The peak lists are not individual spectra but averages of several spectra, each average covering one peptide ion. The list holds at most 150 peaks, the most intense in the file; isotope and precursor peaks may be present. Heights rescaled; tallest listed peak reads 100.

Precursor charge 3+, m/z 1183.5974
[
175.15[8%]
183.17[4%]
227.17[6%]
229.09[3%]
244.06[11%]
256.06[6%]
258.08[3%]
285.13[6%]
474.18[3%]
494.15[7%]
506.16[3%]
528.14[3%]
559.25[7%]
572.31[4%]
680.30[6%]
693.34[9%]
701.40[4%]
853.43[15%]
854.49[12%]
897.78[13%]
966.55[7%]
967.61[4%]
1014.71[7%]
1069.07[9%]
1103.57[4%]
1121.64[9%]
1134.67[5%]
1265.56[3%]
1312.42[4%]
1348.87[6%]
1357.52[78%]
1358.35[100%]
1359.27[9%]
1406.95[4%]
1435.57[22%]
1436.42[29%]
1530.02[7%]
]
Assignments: 175.15 [y1], 853.43 [y9], 966.55 [y10], 1103.57 [y11], 1014.71 [y20^2], 1357.52 [y26^2], 1406.95 [y27^2], 1435.57 [y28^2], 494.15 [b4], 680.30 [b5], 967.61 [y10 13C]
Best match: AC(+57.02)DFWGVPC(+57.02)TDVLRPTVEAIASHIGVAPSGIPR 90%
Mods: carbamidomethylation on C2 and carbamidomethylation on C9
Molecular formula: C157H246N44O46S2
Bond coverage: 9 of 32
Protein: Pyruvate, phosphate dikinase regulatory protein, chloroplastic (PDRP1, Q195N6)
Organism: Zea mays
Order taken from the database: A1-F4, P8-L13, R14-S22, G25-P32

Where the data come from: Organism(s): Zea mays. Tandem mass spectra were obtained by HCD. Low-resolution MS/MS; allow 0.5 m/z on fragment masses.